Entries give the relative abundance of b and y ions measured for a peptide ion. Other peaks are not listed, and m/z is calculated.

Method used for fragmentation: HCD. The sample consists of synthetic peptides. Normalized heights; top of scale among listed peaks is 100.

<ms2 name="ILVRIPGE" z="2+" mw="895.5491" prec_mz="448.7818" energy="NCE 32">
<mass>148.060 227.175 302.135 415.219 482.345 571.320 595.429 670.388 749.503 783.472</mass>
<i>3.0 11.0 16.0 2.0 14.0 14.0 6.0 100.0 3.0 51.0</i>
<annotation>"y1" "b2" "y3" "y4" "b4" "y5" "b5" "y6" "b7" "y7"</annotation>
</ms2>

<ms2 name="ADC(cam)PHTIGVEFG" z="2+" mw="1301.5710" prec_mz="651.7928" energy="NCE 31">
<mass>187.071 223.108 347.102 352.150 426.687 476.221 540.743 581.214 682.261 795.345 852.367 951.435 956.484 1080.478</mass>
<i>6.0 100.0 8.0 5.0 4.0 6.0 8.0 9.0 17.0 24.0 28.0 38.0 5.0 74.0</i>
<annotation>"b2" "y2" "b3" "y3" "b8^2" "b9^2" "b10^2" "b5" "b6" "b7" "b8" "b9" "y9" "b10"</annotation>
</ms2>

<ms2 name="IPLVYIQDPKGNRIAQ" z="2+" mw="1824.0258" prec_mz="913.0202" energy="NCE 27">
<mass>147.076 211.144 218.114 324.228 423.297 487.299 586.360 601.342 620.344 658.363 699.444 701.875 747.925 751.410 804.467 807.952 827.503 839.986 856.478 883.511 942.529 998.538 1126.596 1167.677 1239.680 1402.744 1501.812 1614.896</mass>
<i>5.0 19.0 3.0 17.0 22.0 3.0 28.0 3.0 4.0 9.0 14.0 17.0 4.0 19.0 7.0 8.0 9.0 18.0 55.0 100.0 48.0 19.0 30.0 3.0 23.0 36.0 8.0 7.0</i>
<annotation>"y1" "b2" "y2" "b3" "b4" "y4" "b5" "y5" "y11^2" "y6" "b6" "y12^2" "b13^2" "y13^2" "b14^2" "y14^2" "b7" "b15^2" "y15^2" "y8" "b8" "y9" "y10" "b10" "y11" "y12" "y13" "y14"</annotation>
</ms2>

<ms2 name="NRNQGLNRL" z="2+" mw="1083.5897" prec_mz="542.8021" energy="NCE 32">
<mass>132.102 271.151 288.203 385.194 402.246 477.255 485.781 515.330 570.274 572.352 683.358 700.410 797.401 814.453</mass>
<i>5.0 26.0 9.0 15.0 17.0 92.0 9.0 10.0 31.0 52.0 52.0 36.0 55.0 100.0</i>
<annotation>"y1" "b2" "y2" "b3" "y3" "b8^2" "y8^2" "y4" "b5" "y5" "b6" "y6" "b7" "y7"</annotation>
</ms2>

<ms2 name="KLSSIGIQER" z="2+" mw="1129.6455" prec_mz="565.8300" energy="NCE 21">
<mass>175.119 242.186 329.218 416.250 432.220 529.334 545.304 602.326 699.440 715.410 802.442 889.474 956.541 1002.558</mass>
<i>7.0 27.0 6.0 5.0 7.0 19.0 5.0 43.0 6.0 11.0 13.0 100.0 8.0 64.0</i>
<annotation>"y1" "b2" "b3" "b4" "y3" "b5" "y4" "y5" "b7" "y6" "y7" "y8" "b9" "y9"</annotation>
</ms2>

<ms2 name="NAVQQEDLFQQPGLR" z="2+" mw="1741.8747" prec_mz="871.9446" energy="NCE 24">
<mass>175.119 186.087 285.156 288.203 345.224 413.214 442.277 541.273 570.336 665.841 670.315 698.394 729.870 779.405 785.342 845.463 898.427 958.547 1045.495 1073.574 1173.553 1202.616 1301.612 1330.675 1458.734 1557.802</mass>
<i>8.0 20.0 47.0 2.0 3.0 10.0 100.0 9.0 31.0 3.0 9.0 28.0 15.0 9.0 5.0 32.0 8.0 11.0 8.0 22.0 6.0 23.0 12.0 27.0 24.0 2.0</i>
<annotation>"y1" "b2" "b3" "y2" "y3" "b4" "y4" "b5" "y5" "y11^2" "b6" "y6" "y12^2" "y13^2" "b7" "y7" "b8" "y8" "b9" "y9" "b10" "y10" "b11" "y11" "y12" "y13"</annotation>
</ms2>

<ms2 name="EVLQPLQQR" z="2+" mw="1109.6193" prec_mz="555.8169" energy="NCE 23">
<mass>175.119 229.118 303.178 321.190 342.202 385.219 431.236 441.761 470.261 544.320 641.373 769.432 882.516</mass>
<i>1.0 15.0 3.0 5.0 8.0 5.0 4.0 13.0 12.0 2.0 100.0 16.0 10.0</i>
<annotation>"y1" "b2" "y2" "y5^2" "b3" "y6^2" "y3" "y7^2" "b4" "y4" "y5" "y6" "y7"</annotation>
</ms2>

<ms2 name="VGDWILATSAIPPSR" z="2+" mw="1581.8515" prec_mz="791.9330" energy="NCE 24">
<mass>175.119 272.124 359.204 456.257 458.203 569.341 571.287 640.378 684.372 727.410 755.409 828.457 856.456 899.495 943.488 1012.579 1014.525 1125.663 1127.609</mass>
<i>2.0 2.0 2.0 100.0 7.0 8.0 12.0 7.0 8.0 14.0 7.0 21.0 3.0 25.0 2.0 30.0 6.0 8.0 14.0</i>
<annotation>"y1" "b3" "y3" "y4" "b4" "y5" "b5" "y6" "b6" "y7" "b7" "y8" "b8" "y9" "b9" "y10" "b10" "y11" "b11"</annotation>
</ms2>

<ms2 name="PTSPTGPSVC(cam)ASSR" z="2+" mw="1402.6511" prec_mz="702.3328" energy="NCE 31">
<mass>175.119 199.108 286.140 349.183 432.206 484.240 559.767 580.251 603.283 679.319 863.404 920.425 1021.473 1118.526 1205.558 1306.606</mass>
<i>10.0 23.0 24.0 8.0 7.0 6.0 59.0 21.0 41.0 6.0 37.0 35.0 20.0 100.0 48.0 15.0</i>
<annotation>"y1" "b2" "b3" "y3" "y8^2" "b5" "y11^2" "y5" "y12^2" "y6" "y8" "y9" "y10" "y11" "y12" "y13"</annotation>
</ms2>

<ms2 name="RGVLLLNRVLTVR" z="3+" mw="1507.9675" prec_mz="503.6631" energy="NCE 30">
<mass>175.119 375.235 426.282 461.801 488.319 539.366 567.877 587.388 618.401 652.450 667.935 676.940</mass>
<i>100.0 14.3 14.3 42.8 42.8 42.8 28.6 42.8 57.1 28.6 71.4 71.4</i>
<annotation>"y1" "y3" "b4" "b8^2" "y4" "b5" "b10^2" "y5" "b11^2" "b6" "b12^2" "y12^2"</annotation>
</ms2>

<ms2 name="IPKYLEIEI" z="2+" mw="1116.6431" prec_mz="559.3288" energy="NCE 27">
<mass>132.102 211.144 261.145 339.239 372.718 374.229 429.260 493.781 502.302 502.787 615.386 744.429 857.513 907.513 986.556 1004.566</mass>
<i>51.7 5.6 18.0 3.4 10.1 5.6 13.5 31.5 11.2 36.0 11.2 100.0 85.4 11.2 73.0 54.0</i>
<annotation>"y1" "b2" "y2" "b3" "b6^2" "y3" "b7^2" "b8^2" "b4" "y8^2" "b5" "b6" "b7" "y7" "b8" "y8"</annotation>
</ms2>

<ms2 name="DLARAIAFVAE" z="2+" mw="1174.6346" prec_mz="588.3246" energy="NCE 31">
<mass>148.060 219.098 356.211 429.745 456.257 527.294 640.378 711.415 858.483 947.531 957.552 1028.589</mass>
<i>45.0 64.0 6.0 6.0 2.0 2.0 9.0 38.0 100.0 3.0 62.0 17.0</i>
<annotation>"y1" "y2" "b7^2" "b8^2" "b4" "b5" "b6" "b7" "b8" "y9" "b9" "b10"</annotation>
</ms2>